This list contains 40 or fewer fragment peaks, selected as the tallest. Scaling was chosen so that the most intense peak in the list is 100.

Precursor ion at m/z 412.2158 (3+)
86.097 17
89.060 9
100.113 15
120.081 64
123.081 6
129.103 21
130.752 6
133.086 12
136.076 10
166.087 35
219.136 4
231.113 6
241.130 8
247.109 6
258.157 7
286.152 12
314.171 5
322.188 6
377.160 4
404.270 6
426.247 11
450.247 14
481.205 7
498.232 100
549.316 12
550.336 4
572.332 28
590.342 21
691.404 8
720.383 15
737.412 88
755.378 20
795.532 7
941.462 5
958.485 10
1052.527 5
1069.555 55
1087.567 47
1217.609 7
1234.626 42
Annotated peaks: 166.087: y1 +F, 737.412: y5, 286.152: b2 +RE, 498.232: b4 +PD, 755.378: b6 +TR, 941.462: b7 +W, 1069.555: b8 +K, 720.383: y5-NH3, 481.205: b4-NH3, 1052.527: b8-NH3, 258.157: a2, 572.332: int TRWK, 120.081: F immonium
Interpretation: REPDTRWKF
Match probability: 99%
Competing matches: -
Calculated monoisotopic mass: 1233.6255 Da
Mass error: +0.1 ppm
Share of listed intensity explained: 58%
Cleavages seen: 5 of 8
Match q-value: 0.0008
Protein's organism: Homo sapiens
Precursor neutral mass: 1233.626 Da

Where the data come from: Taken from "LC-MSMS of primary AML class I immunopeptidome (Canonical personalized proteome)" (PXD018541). The sample is from Homo sapiens. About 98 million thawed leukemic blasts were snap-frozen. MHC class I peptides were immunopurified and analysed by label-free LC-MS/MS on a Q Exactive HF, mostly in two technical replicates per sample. Sample details: material: xenograft tumor from NSG mouse; clinical group: acute myeloid leukemia; extract: MHC class I peptides. No protease digestion was performed before the peptides were measured. MS instrument: Q Exactive HF.